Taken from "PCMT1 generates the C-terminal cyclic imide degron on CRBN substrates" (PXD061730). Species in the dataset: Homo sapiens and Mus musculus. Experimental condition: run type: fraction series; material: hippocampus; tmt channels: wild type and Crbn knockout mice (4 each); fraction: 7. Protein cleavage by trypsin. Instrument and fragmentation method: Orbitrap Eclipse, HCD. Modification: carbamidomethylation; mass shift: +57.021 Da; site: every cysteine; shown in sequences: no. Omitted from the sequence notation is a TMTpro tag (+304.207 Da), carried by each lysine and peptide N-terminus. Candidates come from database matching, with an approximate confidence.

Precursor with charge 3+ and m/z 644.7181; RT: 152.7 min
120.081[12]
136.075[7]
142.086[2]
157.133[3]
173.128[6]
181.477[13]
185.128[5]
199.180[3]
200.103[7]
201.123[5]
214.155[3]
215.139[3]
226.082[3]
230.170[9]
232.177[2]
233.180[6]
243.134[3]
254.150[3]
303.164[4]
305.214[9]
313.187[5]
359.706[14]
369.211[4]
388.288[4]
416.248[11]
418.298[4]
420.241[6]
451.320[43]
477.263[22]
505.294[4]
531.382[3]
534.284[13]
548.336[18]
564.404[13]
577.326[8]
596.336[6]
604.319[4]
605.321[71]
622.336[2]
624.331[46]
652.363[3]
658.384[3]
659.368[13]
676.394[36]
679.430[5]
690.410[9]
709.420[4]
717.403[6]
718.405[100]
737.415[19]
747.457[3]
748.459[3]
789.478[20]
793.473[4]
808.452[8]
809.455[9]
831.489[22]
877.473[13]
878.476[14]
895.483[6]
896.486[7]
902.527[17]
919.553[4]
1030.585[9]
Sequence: DNALLAQLIQD[Dehydrated]K
Conf.: 90%
Theoretical neutral mass: 1931.1337 Da | Intensity explained: 56% | Bond coverage: 11 of 11 | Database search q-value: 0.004 | Source protein: Syntaxin-binding protein 1 (STXBP1, P61764) | Taxon: Homo sapiens | Stretches of unproven order: none
Identified fragments:
120.081[12] <unknown>
136.075[7] <unknown>
142.086[2] <unknown>
157.133[3] <int(AL-CO)>
173.128[6] <unknown>
181.477[13] <unknown>
185.128[5] <int(AL)>
199.180[3] <unknown>
200.103[7] <int(AQ)>
201.123[5] <unknown>
214.155[3] <unknown>
215.139[3] <unknown>
226.082[3] <int(QD[Dehydrated])>
230.170[9] <unknown>
232.177[2] <unknown>
233.180[6] <unknown>
243.134[3] <unknown>
254.150[3] <unknown>
303.164[4] <unknown>
305.214[9] <intact tag>
313.187[5] <int(LAQ)>
359.706[14] <unknown>
369.211[4] <unknown>
388.288[4] <unknown>
416.248[11] <unknown>
418.298[4] <unknown>
420.241[6] <b1>
451.320[43] <y1>
477.263[22] <unknown>
505.294[4] <unknown>
531.382[3] <unknown>
534.284[13] <b2>
548.336[18] <y2>
564.404[13] <unknown>
577.326[8] <a3>
596.336[6] <unknown>
604.319[4] <unknown>
605.321[71] <b3>
622.336[2] <unknown>
624.331[46] <unknown>
652.363[3] <unknown>
658.384[3] <y3-H2O>
659.368[13] <y3-NH3>
676.394[36] <y3>
679.430[5] <unknown>
690.410[9] <a4>
709.420[4] <unknown>
717.403[6] <unknown>
718.405[100] <b4>
737.415[19] <unknown>
747.457[3] <unknown>
748.459[3] <unknown>
789.478[20] <y4>
793.473[4] <unknown>
808.452[8] <unknown>
809.455[9] <unknown>
831.489[22] <b5>
877.473[13] <unknown>
878.476[14] <unknown>
895.483[6] <unknown>
896.486[7] <unknown>
902.527[17] <b6>
919.553[4] <unknown>
1030.585[9] <b7>